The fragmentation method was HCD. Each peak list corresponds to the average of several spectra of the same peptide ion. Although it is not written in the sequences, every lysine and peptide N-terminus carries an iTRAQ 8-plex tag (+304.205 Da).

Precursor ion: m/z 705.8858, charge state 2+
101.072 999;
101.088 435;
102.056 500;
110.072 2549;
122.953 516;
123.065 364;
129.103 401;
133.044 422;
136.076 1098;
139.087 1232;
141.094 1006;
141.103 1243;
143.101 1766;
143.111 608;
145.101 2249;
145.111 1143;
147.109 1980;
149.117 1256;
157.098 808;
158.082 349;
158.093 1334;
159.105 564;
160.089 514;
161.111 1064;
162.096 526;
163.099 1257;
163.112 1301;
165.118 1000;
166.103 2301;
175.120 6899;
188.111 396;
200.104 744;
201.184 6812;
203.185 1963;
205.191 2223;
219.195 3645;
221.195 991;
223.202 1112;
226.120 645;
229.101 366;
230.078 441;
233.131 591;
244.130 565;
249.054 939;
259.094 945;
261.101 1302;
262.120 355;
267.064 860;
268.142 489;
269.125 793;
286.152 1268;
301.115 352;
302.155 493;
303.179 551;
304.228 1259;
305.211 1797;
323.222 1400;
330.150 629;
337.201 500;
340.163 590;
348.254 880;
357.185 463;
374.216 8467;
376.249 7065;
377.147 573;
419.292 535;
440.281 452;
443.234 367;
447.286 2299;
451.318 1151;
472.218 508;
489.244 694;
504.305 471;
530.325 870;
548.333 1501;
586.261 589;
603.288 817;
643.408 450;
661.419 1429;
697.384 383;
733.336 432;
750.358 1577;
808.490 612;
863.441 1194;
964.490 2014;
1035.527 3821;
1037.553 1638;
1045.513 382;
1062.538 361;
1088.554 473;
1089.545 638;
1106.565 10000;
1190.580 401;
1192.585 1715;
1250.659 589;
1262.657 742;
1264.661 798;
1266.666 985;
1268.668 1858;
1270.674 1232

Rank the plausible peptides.
AATLFNDAQR (prob. 0.99)

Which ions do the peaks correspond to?
101.072 -> imm Q, 158.093 -> y(1)-NH3, 175.120 -> y(1), 286.152 -> y(2)-NH3, 301.115 -> int. NDA, 303.179 -> y(2), 305.211 -> intact tag, 348.254 -> a(1), 374.216 -> y(3), 376.249 -> b(1), 377.147 -> int. FND, 419.292 -> a(2), 447.286 -> b(2), 472.218 -> y(4)-NH3, 489.244 -> y(4), 530.325 -> b(3)-H2O, 548.333 -> b(3), 586.261 -> y(5)-NH3, 603.288 -> y(5), 643.408 -> b(4)-H2O, 661.419 -> b(4), 733.336 -> y(6)-NH3, 750.358 -> y(6), 808.490 -> b(5), 863.441 -> y(7), 964.490 -> y(8), 1035.527 -> y(9), 1037.553 -> b(7)

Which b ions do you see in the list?
b1, b2, b3, b4, b5 and b7.

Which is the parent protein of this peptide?
Aminomethyltransferase (gcvT, P27248), residues 156 to 165.

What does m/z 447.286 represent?
m/z 447.286 is due to b(2), that is, the first 2 residues (AA), charge 1+.